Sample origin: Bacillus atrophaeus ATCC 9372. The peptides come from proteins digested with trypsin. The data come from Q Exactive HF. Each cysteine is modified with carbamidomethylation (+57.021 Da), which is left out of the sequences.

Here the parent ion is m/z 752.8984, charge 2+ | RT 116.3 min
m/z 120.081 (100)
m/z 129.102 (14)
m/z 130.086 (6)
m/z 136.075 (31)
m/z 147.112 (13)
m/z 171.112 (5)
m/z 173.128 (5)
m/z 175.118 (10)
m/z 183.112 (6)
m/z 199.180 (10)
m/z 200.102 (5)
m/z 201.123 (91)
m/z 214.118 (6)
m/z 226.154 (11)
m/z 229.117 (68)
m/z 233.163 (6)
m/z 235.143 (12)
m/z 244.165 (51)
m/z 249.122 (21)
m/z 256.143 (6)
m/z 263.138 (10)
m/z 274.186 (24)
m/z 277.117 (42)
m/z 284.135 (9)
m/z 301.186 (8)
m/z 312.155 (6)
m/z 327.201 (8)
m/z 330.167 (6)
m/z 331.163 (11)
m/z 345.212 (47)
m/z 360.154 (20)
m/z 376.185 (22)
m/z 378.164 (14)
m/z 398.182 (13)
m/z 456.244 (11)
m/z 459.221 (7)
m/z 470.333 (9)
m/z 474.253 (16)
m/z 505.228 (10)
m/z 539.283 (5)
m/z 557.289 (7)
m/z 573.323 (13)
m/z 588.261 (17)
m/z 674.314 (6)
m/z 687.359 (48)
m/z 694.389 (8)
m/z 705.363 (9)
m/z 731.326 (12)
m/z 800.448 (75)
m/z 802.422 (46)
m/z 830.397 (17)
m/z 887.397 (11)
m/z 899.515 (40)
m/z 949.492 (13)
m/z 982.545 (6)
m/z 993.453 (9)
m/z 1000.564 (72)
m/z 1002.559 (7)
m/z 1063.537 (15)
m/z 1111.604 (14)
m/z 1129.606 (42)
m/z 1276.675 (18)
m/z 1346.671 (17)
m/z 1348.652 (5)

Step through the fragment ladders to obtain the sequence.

The neutral mass of the precursor (m/z 752.8984, 2+) is 1503.782 Da.

From a start of water plus a proton (19.018), the y ions read from the C-terminal end:
y1 147.112: +128.094 = K
y2 244.165: +97.053 = P
y3 345.212: +101.047 = T
y4 474.253: +129.041 = E
y5 573.323: +99.070 = V
y6 687.359: +114.036 = N
y7 800.448: +113.089 = L/I
y8 899.515: +99.067 = V
y9 1000.564: +101.049 = T
y10 1129.606: +129.042 = E
y11 1276.675: +147.069 = F
How far from the last y ion to MH+? 228.11 = a gap that could be D + L/I, or E + V

b ladder as read from the N-terminus, with a proton (1.007) as the base:
b2 229.117: +228.110 = a gap that could be D + L/I, or E + V, or M + P
b3 376.185: +147.068 = F
b4 505.228: +129.043 = E

Result: <228.110>FETVLNVETPK, incomplete where a mass is shown. Each L may be isoleucine.

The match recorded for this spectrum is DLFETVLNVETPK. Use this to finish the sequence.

228.110 Da is DL, whose residues add up to 228.111.
Calculated mass 1503.782 Da; observed 1503.782 Da.

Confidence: secure, 99%
Fragment assignments:
120.081,F immonium
201.123,a2
800.448,y7
1000.564,y9
229.117,b2
244.165,y2
687.359,y6
345.212,y3
1129.606,y10
277.117,FE internal
899.515,y8
376.185,b3
249.122,FE-CO internal
360.154,FET-H2O internal
1276.675,y11
588.261,b5-H2O
474.253,y4
129.102,y1-H2O
378.164,FET internal
1111.604,y10-H2O
573.323,y5
147.112,y1
456.244,y4-H2O
226.154,y2-H2O
505.228,b4
327.201,y3-H2O
130.086,y1-NH3
214.118,NV internal
982.545,y9-H2O
330.167,ETV internal
312.155,ETV-H2O internal